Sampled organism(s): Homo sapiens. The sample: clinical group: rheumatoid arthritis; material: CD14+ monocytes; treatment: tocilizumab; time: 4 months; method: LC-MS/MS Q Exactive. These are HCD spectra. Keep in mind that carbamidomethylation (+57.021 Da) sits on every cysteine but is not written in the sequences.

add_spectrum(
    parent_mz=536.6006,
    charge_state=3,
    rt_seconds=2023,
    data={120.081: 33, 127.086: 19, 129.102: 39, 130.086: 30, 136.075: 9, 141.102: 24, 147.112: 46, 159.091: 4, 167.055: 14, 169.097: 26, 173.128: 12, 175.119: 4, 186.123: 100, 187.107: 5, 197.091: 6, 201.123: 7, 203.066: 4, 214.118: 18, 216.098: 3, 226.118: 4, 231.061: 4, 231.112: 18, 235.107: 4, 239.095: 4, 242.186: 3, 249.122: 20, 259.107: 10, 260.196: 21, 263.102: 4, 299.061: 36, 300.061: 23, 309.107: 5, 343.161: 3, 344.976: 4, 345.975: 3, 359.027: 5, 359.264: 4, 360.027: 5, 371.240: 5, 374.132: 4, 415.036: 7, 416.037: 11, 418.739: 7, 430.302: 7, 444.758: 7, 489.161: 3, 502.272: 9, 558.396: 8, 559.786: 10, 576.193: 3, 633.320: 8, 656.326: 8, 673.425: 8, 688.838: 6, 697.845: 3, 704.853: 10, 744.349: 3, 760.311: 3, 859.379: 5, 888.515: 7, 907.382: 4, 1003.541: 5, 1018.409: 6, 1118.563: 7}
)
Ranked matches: {"NVEFDDSQDKAVLK": "99%"}
Modified residues: none
Elemental formula: C69H110N18O26
Theoretical neutral mass: 1606.7839 Da
Share of listed intensity explained: 54%
Source protein: Carbonic anhydrase 2 (CA2, P00918)
Protein positions: 67-80
Taxon: Homo sapiens
Measured neutral mass: 1606.780 Da
Order not fixed by the main ion series: N1-V2, S7-Q8
Fragment annotation:
* 186.12 = a2
* 147.11 = y1
* 129.10 = y1-H2O
* 120.08 = immonium F
* 130.09 = y1-NH3
* 260.20 = y2
* 214.12 = b2
* 559.79 = y10^2
* 502.27 = y9^2
* 633.32 = y11^2
* 673.43 = y6
* 558.40 = y5
* 430.30 = y4
* 1118.56 = y10
* 444.76 = y8^2
* 888.52 = y8
* 197.09 = b2-NH3
* 688.84 = y12-H2O^2
* 1003.54 = y9
* 235.11 = internal-FD-CO
* 263.10 = internal-FD
* 203.07 = internal-DS
* 231.06 = internal-DD
* 359.26 = y3
* 216.10 = internal-SQ
* 343.16 = b3
* 242.19 = y2-H2O
* 697.85 = y12^2